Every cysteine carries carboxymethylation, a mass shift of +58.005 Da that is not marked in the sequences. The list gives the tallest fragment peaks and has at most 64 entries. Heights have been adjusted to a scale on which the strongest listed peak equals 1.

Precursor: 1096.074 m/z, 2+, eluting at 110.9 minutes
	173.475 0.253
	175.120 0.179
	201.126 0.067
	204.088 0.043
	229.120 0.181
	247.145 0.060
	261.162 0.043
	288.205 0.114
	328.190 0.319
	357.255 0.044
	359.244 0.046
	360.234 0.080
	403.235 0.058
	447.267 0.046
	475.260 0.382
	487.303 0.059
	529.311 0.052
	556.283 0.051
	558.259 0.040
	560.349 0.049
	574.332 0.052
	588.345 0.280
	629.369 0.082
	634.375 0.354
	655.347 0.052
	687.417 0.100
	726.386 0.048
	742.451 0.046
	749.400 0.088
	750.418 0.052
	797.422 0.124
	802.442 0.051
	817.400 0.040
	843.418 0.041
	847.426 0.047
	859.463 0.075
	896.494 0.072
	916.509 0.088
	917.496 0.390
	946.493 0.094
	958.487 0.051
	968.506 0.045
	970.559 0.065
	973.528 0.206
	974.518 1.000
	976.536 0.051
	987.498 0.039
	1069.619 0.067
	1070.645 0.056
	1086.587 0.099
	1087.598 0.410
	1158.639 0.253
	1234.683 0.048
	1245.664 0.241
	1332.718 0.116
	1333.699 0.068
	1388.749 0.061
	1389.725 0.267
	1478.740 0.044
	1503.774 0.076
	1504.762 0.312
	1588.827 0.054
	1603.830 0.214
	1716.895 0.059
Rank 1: DIVFLVDGSSALGPAN(deam)FQAIR
Estimated confidence: 99%
Elemental formula: C99H155N25O31
Monoisotopic mass: 2190.1321 Da
Share of listed intensity explained: 71%
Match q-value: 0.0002
Measured neutral mass: 2190.133 Da
Residues whose order the peaks leave open: D1-I2, P14-A15
What each peak is:
	173.475 0.253 [unknown]
	175.120 0.179 [y(1)]
	201.126 0.067 [a(2)]
	204.088 0.043 [unknown]
	229.120 0.181 [b(2)]
	247.145 0.060 [internal-VF]
	261.162 0.043 [internal-FL]
	288.205 0.114 [y(2)]
	328.190 0.319 [b(3)]
	357.255 0.044 [unknown]
	359.244 0.046 [y(3)]
	360.234 0.080 [internal-IVF]
	403.235 0.058 [unknown]
	447.267 0.046 [a(4)]
	475.260 0.382 [b(4)]
	487.303 0.059 [y(4)]
	529.311 0.052 [unknown]
	556.283 0.051 [unknown]
	558.259 0.040 [unknown]
	560.349 0.049 [a(5)]
	574.332 0.052 [unknown]
	588.345 0.280 [b(5)]
	629.369 0.082 [unknown]
	634.375 0.354 [y(5)]
	655.347 0.052 [unknown]
	687.417 0.100 [b(6)]
	726.386 0.048 [unknown]
	742.451 0.046 [unknown]
	749.400 0.088 [y(6)]
	750.418 0.052 [unknown]
	797.422 0.124 [unknown]
	802.442 0.051 [b(7)]
	817.400 0.040 [unknown]
	843.418 0.041 [unknown]
	847.426 0.047 [unknown]
	859.463 0.075 [b(8)]
	896.494 0.072 [unknown]
	916.509 0.088 [unknown]
	917.496 0.390 [y(8)]
	946.493 0.094 [b(9)]
	958.487 0.051 [unknown]
	968.506 0.045 [unknown]
	970.559 0.065 [unknown]
	973.528 0.206 [unknown]
	974.518 1.000 [y(9)]
	976.536 0.051 [unknown]
	987.498 0.039 [unknown]
	1069.619 0.067 [unknown]
	1070.645 0.056 [unknown]
	1086.587 0.099 [unknown]
	1087.598 0.410 [y(10)]
	1158.639 0.253 [y(11)]
	1234.683 0.048 [unknown]
	1245.664 0.241 [y(12)]
	1332.718 0.116 [unknown]
	1333.699 0.068 [unknown]
	1388.749 0.061 [unknown]
	1389.725 0.267 [y(14)]
	1478.740 0.044 [unknown]
	1503.774 0.076 [unknown]
	1504.762 0.312 [y(15)]
	1588.827 0.054 [unknown]
	1603.830 0.214 [y(16)]
	1716.895 0.059 [y(17)]

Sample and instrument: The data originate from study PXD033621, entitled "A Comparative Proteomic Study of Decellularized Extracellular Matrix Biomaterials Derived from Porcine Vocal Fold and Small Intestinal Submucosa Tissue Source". Sample: Sus scrofa. Vocal fold dECM made by NaCl lysis, nuclease and isopropanol washes, then cryomilling. Lysates run as a single stacking gel band, reduced with DTT, alkylated with iodoacetic acid, trypsin digested. Nano-LC C18 3 h gradient, Orbitrap Fusion, HCD top speed. Recorded for this sample: material: small intestinal submucosa; treatment: decellularized (commercial). The sample was digested using trypsin. The measurements were made on Orbitrap Fusion.